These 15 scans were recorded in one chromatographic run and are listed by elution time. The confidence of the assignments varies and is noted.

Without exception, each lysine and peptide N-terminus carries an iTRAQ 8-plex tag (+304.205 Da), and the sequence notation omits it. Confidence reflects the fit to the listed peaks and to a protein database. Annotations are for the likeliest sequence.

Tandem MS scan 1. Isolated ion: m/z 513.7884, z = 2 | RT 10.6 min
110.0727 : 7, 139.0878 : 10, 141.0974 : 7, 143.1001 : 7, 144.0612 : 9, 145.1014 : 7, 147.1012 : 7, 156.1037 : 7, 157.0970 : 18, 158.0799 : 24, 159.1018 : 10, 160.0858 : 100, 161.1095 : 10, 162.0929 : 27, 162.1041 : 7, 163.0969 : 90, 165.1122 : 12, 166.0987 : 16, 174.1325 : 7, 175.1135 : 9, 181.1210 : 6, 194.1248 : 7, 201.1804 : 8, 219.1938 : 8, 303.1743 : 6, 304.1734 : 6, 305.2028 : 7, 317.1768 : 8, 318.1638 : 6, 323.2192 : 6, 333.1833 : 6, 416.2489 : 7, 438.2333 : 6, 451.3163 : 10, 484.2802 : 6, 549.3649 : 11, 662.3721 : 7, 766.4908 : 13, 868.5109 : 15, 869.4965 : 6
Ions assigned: no assignments
Potential peptides: unknown
Precursor neutral mass: 1025.562 Da

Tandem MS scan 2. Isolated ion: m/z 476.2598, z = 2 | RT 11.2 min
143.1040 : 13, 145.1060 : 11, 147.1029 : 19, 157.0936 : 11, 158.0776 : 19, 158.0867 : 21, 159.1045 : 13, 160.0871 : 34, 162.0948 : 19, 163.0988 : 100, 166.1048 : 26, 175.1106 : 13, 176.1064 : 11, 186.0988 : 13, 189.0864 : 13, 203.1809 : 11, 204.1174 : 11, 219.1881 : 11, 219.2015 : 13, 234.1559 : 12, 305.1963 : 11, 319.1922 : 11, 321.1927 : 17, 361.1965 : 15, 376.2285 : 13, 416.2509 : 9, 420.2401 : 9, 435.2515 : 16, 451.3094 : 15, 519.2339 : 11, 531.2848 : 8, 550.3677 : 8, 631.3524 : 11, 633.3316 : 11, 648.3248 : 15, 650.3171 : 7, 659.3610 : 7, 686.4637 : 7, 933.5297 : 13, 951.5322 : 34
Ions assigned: no assignments
Potential peptides: no peptide assigned
Precursor neutral mass: 950.505 Da

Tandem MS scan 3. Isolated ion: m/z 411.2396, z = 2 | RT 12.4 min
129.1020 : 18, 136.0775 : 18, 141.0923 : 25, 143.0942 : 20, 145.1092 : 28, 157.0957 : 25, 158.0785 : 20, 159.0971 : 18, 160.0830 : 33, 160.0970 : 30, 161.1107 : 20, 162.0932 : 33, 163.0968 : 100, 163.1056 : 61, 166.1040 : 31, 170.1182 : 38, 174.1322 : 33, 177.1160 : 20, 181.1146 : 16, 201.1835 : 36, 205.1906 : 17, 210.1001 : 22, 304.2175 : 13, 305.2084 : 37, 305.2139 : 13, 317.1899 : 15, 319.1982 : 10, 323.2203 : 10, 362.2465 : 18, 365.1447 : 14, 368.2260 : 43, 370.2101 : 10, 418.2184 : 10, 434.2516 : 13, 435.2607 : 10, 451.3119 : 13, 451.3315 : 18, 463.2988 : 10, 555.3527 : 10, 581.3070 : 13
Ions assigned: no assignments
Potential peptides: no confident match
Precursor neutral mass: 820.465 Da

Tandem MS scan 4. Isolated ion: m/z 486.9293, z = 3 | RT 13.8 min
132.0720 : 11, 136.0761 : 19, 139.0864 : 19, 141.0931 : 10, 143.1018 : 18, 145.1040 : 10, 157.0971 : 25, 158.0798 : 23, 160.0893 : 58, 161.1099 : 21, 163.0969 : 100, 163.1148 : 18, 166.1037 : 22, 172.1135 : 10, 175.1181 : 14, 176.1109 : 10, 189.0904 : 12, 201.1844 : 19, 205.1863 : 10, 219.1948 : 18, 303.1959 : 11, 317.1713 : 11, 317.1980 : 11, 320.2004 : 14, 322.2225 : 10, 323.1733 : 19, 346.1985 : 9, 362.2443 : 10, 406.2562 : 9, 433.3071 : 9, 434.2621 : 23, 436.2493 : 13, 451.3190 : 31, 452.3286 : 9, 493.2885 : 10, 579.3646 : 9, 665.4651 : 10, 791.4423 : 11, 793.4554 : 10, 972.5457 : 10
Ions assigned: no assignments
Potential peptides: unassigned
Precursor neutral mass: 1457.766 Da

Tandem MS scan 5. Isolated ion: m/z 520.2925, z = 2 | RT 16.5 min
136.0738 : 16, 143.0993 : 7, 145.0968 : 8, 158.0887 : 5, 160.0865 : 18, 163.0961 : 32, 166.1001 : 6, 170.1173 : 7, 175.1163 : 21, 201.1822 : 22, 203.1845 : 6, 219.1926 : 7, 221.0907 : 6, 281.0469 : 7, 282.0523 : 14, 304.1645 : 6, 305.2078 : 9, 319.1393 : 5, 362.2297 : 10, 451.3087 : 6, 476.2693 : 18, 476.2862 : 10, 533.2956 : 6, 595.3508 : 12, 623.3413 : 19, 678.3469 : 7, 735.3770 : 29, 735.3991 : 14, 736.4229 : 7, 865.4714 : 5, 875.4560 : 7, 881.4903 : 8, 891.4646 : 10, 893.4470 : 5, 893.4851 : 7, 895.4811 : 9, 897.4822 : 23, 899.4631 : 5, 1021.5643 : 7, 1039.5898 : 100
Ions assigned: no assignments
Potential peptides: no confident match
Precursor neutral mass: 1038.570 Da

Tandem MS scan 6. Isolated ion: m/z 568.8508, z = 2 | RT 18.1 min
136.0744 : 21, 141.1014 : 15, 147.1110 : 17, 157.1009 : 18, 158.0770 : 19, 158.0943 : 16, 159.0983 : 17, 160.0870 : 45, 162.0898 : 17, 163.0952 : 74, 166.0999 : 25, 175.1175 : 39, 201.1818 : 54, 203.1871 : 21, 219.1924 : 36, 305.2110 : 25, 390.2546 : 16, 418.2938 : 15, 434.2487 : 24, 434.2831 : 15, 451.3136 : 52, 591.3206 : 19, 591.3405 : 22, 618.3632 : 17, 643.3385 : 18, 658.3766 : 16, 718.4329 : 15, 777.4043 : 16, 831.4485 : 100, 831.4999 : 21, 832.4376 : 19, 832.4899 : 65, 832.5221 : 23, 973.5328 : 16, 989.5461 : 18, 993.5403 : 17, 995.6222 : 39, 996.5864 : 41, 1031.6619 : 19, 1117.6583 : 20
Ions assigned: 175.12 (y1 +R), 158.09 (y1-NH3), 305.21 (tag ion)
Potential peptides:
#1 SISISVAR, 0.35
Precursor neutral mass: 1135.687 Da

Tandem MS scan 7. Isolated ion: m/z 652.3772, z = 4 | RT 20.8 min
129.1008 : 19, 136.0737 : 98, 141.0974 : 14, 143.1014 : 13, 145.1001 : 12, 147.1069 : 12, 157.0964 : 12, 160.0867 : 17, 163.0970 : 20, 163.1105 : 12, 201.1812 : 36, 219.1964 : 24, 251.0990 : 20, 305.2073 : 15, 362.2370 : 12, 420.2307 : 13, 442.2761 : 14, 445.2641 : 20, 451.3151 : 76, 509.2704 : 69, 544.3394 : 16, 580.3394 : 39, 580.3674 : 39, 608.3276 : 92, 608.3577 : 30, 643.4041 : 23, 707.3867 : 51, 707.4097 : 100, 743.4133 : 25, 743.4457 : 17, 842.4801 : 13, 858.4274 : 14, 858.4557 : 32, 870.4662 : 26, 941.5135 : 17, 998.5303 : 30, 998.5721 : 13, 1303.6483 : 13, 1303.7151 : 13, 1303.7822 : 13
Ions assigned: 451.32 (y1 +K), 580.37 (y2 +E), 362.24 (b1 +G), 509.27 (b2 +M(+15.99))
Potential peptides:
#1 GM(+15.99)FDAIKRIAGELEK, 0.30
Precursor neutral mass: 2605.480 Da

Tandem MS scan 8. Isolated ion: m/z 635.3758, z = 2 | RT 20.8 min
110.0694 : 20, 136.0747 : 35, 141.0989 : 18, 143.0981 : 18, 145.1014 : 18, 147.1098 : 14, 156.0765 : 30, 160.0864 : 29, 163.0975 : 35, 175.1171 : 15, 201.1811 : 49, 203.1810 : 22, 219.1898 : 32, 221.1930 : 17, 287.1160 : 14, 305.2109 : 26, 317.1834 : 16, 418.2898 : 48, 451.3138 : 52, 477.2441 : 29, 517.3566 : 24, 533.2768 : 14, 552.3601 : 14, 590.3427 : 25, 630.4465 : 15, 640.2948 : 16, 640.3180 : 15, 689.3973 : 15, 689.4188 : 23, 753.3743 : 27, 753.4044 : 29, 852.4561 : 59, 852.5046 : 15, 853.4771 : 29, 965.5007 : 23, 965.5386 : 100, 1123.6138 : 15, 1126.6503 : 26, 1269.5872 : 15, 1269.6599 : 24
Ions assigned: 175.12 (y1 +R), 477.24 (y4 +SNT), 640.29 (y5 +Y), 753.37 (y6 +I), 852.46 (y7 +V), 418.29 (b1 +L), 517.36 (b2 +V), 630.45 (b3 +I), 136.07 (imm(Y)), 305.21 (tag ion)
Potential peptides:
#1 LVIYSNTR, 0.80
Precursor neutral mass: 1268.737 Da

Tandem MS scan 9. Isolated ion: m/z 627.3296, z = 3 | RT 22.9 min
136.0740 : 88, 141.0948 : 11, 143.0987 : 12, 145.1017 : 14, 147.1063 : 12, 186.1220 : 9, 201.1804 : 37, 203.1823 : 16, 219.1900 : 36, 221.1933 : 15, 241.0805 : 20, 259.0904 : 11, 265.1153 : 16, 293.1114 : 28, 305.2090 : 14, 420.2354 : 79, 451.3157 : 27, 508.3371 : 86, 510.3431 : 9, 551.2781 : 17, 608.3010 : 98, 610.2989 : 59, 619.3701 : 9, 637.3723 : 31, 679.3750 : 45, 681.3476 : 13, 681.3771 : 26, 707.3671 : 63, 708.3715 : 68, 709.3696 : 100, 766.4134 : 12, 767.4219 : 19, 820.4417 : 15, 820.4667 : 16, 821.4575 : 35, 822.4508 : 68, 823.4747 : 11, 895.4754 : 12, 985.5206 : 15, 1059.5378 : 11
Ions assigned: no assignments
Potential peptides: unidentified
Precursor neutral mass: 1878.967 Da

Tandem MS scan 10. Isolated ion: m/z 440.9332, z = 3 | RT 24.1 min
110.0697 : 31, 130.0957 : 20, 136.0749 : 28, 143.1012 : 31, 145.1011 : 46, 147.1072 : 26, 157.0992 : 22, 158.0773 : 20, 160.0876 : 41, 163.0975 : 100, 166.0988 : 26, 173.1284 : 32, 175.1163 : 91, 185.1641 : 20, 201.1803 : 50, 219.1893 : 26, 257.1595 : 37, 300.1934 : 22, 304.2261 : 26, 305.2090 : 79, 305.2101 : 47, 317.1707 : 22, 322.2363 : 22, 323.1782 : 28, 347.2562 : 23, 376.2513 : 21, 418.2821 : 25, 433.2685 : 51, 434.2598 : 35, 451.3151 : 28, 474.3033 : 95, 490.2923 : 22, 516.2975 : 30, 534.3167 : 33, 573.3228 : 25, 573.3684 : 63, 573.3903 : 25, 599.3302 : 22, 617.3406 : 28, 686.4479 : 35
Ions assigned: 175.12 (y1 +R), 257.16 (y2-NH3), 305.21 (tag ion)
Potential peptides:
#1 GVSRETLVR, 0.40
Precursor neutral mass: 1319.778 Da

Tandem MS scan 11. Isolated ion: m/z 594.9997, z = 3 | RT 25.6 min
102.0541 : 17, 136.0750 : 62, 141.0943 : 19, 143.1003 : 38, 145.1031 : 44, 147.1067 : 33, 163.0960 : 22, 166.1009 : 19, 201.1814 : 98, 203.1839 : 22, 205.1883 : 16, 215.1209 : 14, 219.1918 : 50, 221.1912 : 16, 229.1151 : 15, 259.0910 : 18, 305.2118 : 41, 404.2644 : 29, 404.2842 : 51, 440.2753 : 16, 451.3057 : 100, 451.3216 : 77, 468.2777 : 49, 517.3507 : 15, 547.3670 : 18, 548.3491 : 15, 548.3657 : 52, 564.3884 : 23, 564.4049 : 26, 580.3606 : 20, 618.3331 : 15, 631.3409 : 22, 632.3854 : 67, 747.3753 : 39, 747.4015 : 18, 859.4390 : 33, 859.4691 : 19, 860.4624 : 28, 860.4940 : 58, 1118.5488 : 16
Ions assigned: 451.32 (y1 +K), 548.37 (y2 +P), 468.28 (b1 +Y), 631.34 (b2 +Y), 859.44 (b4 +LD), 1118.55 (b6-H2O), 440.28 (a1), 136.08 (imm(Y)), 305.21 (tag ion)
Potential peptides:
#1 YYLDYNVPK, 0.75
Precursor neutral mass: 1781.977 Da

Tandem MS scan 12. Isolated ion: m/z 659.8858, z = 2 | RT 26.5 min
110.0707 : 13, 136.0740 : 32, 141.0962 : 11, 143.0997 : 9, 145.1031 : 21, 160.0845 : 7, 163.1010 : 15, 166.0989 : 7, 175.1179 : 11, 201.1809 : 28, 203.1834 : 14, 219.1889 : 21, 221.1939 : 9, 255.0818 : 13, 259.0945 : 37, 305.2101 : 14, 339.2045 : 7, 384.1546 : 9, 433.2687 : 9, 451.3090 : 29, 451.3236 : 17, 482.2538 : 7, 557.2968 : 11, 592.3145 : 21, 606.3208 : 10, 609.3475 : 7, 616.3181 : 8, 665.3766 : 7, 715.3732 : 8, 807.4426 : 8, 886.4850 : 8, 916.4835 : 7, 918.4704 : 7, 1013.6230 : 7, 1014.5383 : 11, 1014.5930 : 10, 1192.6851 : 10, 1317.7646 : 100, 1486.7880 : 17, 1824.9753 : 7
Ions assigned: 175.12 (y1 +R), 886.49 (y7), 433.27 (b1 +Q), 918.47 (b5), 1014.54 (b6-NH3), 305.21 (tag ion)
Potential peptides:
#1 QELENIIR, 0.50
Precursor neutral mass: 1317.757 Da

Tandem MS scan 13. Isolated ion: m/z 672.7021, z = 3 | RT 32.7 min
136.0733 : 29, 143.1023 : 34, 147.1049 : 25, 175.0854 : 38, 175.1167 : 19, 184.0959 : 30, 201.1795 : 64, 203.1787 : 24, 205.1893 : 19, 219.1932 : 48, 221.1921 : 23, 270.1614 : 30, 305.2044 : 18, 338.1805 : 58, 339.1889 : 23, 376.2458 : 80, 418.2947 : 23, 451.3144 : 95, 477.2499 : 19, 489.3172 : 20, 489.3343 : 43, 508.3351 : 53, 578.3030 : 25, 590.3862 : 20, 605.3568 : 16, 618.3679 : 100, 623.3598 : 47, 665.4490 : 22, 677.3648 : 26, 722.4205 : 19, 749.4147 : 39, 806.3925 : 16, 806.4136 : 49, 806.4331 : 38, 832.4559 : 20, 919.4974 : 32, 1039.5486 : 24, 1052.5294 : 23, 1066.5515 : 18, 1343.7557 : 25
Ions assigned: 451.31 (y1 +K), 508.34 (y2 +G), 623.36 (y3 +D), 722.42 (y4 +V), 376.25 (b1 +A), 489.33 (b2 +I), 618.37 (b3 +E), 749.41 (b4 +M), 1052.53 (b6 +TW(+15.99)), 605.36 (y3-H2O), 832.46 (b5-H2O)
Potential peptides:
#1 AIEMTW(+15.99)LEVDGK, 0.70
#2 AIEM(+15.99)TWLEVDGK, 0.15
These differ only in where the modification sits.
Precursor neutral mass: 2015.084 Da

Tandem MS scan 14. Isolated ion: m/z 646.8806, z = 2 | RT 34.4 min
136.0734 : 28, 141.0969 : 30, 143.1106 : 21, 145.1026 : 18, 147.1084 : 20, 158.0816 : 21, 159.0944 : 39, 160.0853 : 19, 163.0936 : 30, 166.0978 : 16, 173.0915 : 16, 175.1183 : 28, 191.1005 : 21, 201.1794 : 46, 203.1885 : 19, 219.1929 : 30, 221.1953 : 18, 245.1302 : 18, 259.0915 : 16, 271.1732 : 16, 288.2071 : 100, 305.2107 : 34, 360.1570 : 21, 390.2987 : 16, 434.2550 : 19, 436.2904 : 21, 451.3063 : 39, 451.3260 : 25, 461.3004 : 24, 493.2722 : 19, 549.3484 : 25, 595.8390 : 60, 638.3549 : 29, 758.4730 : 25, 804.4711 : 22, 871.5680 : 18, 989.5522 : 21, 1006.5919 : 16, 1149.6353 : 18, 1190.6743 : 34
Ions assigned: 175.12 (y1 +R), 288.21 (y2 +L), 271.17 (y2-NH3), 390.30 (a1), 305.21 (tag ion)
Potential peptides:
#1 LMIEVDLR, 0.25
Precursor neutral mass: 1291.747 Da

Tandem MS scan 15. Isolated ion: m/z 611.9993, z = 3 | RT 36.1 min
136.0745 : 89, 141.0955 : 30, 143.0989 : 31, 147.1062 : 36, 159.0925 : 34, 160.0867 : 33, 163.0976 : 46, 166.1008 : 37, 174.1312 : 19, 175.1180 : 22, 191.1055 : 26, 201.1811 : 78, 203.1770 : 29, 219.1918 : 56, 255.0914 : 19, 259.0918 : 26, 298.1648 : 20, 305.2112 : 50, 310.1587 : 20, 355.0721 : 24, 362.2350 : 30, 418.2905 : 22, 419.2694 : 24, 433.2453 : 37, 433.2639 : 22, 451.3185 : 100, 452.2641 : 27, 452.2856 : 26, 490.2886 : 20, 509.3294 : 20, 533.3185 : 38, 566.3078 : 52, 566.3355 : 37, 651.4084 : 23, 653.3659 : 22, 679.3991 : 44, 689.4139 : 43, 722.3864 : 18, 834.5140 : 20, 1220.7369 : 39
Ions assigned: no assignments
Potential peptides: unassigned
Precursor neutral mass: 1832.976 Da

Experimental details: Sample organism: Thermococcus eurythermalis. Quantitative proteomics of the hyperthermophilic, piezophilic archaeon Thermococcus eurythermalis A501 under extreme stresses, here high hydrostatic pressure. Cells grown at 40 MPa (at 85°C and 95°C) were compared with the optimal condition (85°C, pH 7, 2.3% NaCl, 10 MPa), using quadruplicate cultures and 8-plex iTRAQ labelling. Conditions of this sample: strain: A501; material: cells; medium: Thermococcales rich medium; genome: CP008887-CP008888. The digestion used trypsin. The spectra were recorded on TripleTOF 5600.